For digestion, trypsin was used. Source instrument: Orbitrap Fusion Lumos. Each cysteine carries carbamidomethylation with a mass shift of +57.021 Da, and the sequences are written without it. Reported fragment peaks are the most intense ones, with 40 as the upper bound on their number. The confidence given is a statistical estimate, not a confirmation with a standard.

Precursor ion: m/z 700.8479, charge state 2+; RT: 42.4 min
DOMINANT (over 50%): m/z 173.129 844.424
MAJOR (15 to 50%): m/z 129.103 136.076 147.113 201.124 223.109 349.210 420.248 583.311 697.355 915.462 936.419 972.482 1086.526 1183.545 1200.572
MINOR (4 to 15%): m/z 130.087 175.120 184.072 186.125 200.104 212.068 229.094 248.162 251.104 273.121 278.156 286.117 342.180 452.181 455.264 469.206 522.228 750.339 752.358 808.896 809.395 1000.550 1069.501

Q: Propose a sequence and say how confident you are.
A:
- SLNNGAFNYATTK	0.99

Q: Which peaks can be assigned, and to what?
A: {"y1": 147.113, "y2": 248.162, "y3": 349.210, "y4": 420.248, "y5": 583.311, "y6": 697.355, "y7": 844.424, "y8": 915.462, "y9": 972.482, "y10": 1086.526, "y11": 1200.572, "b2": 201.124, "y1-H2O": 129.103, "y1-NH3": 130.087, "y10-NH3": 1069.501, "y11-NH3": 1183.545, "b5-NH3": 469.206, "a2": 173.129, "int NN": 229.094, "int NNG": 286.117, "int LNN": 342.180, "imm. Y": 136.076}